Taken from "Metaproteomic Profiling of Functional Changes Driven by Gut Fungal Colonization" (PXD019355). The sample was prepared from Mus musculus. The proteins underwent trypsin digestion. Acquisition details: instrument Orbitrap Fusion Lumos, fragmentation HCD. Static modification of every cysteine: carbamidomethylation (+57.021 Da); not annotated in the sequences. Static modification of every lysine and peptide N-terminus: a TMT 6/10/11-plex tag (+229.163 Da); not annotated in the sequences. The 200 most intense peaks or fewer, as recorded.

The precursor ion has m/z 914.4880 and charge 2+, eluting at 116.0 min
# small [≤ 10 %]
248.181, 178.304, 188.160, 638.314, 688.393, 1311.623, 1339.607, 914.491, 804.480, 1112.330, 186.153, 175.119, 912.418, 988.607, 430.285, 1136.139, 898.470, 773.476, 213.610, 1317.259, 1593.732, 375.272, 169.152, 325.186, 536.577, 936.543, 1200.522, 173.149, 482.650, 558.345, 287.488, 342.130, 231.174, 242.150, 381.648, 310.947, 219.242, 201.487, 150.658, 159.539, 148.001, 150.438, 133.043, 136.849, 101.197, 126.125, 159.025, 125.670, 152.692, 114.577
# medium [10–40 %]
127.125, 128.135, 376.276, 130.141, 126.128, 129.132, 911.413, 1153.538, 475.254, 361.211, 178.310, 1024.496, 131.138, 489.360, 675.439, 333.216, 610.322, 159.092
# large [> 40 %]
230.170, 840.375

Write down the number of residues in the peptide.
11 amino acid residues.

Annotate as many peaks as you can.
376.28 [y1 +K]; 489.36 [y2 +L]; 675.44 [y3 +W]; 804.48 [y4 +E]; 988.61 [y6 +AI]; 361.21 [b1 +M]; 475.25 [b2 +N]; 638.31 [b3 +Y]; 840.38 [b5 +SD]; 911.41 [b6 +A]; 1024.50 [b7 +I]; 1153.54 [b8 +E]; 1339.61 [b9 +W]; 333.22 [a1]; 610.32 [a3]; 1311.62 [a9]; 914.49 [precursor 2+]; 159.09 [imm(W)]; 230.17 [tag ion]; 126.13 [tag reporter]; 126.13 [tag reporter]; 127.13 [tag reporter]; 128.14 [tag reporter]; 129.13 [tag reporter]; 130.14 [tag reporter]; 131.14 [tag reporter]; 231.17 [tag ion iso1]; 912.42 [b6 iso1]

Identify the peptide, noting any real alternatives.
1. MNYSDAIEWLK, probability 99%

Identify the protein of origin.
Asparagine--tRNA ligase, cytoplasmic (Nars1, Q8BP47), residues 402 to 412.

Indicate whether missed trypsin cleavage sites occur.
No missed cleavages.